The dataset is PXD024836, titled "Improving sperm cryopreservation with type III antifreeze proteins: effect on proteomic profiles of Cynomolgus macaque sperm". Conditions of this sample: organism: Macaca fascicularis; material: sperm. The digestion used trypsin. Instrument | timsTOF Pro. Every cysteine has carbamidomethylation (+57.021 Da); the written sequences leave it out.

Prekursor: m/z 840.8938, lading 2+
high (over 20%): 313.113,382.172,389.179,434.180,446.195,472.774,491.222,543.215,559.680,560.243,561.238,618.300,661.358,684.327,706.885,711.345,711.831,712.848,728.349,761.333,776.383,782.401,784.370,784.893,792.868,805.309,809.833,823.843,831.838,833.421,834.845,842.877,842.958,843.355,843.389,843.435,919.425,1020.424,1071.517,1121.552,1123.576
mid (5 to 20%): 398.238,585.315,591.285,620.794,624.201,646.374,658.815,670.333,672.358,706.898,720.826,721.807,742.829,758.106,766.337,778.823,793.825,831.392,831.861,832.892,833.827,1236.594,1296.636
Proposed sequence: PYQGNPTFDPEFIR [75%]; or none of these [25%]
Measured neutral mass: 1679.773 Da
Fragment assignments: 389.179 b3; 446.195 b4; 543.215 b5-NH3; 560.243 b5; 618.300 y10 2+; 661.358 y5; 776.383 y6; 1020.424 b9; 1121.552 y9